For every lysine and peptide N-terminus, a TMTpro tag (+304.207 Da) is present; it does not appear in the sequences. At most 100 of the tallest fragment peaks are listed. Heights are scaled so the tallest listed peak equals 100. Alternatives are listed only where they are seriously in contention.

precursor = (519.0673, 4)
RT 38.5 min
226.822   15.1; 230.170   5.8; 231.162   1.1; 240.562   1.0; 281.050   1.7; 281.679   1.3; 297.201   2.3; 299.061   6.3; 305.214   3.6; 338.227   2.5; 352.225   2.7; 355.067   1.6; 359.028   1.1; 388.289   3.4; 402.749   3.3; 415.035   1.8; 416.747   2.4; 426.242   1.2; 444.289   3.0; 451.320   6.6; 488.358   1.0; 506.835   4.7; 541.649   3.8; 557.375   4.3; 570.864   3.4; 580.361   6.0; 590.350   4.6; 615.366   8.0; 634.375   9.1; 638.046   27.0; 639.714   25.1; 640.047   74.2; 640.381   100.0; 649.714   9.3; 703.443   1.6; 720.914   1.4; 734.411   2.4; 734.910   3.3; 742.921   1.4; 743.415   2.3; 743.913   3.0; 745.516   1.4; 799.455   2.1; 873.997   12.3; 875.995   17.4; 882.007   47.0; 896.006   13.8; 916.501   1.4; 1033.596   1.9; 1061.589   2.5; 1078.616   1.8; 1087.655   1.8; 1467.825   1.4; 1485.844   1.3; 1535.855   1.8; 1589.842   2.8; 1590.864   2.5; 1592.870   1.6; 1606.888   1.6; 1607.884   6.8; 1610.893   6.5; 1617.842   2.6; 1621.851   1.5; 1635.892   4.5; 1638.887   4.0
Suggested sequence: RIEETQKEK
Confidence: high
Other possibilities: n/a
Modified residues: only the fixed ones | Molecular formula: C72[13C]21H160N18[15N]6O27 | Precursor error: -0.5 ppm | Bonds covered: 7 of 8 | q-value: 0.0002 | Order not fixed by the main ion series: I2-E3
Matched peaks:
y1 451.320
y2 580.361
y3 2+ 506.835
b2-NH3 557.375
b8 3+ 541.649
intact tag 305.214
y4 2+ 570.864
b3 2+ 352.225
b6 1061.589
y3 3+ 338.227
b4 2+ 416.747
a6 1033.596
b3 703.443
b5-NH3 916.501
y2-H2O 2+ 281.679
b1 2+ 231.162

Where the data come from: Proteins were subjected to digestion with trypsin. What were the spectra measured on? Orbitrap Fusion Lumos.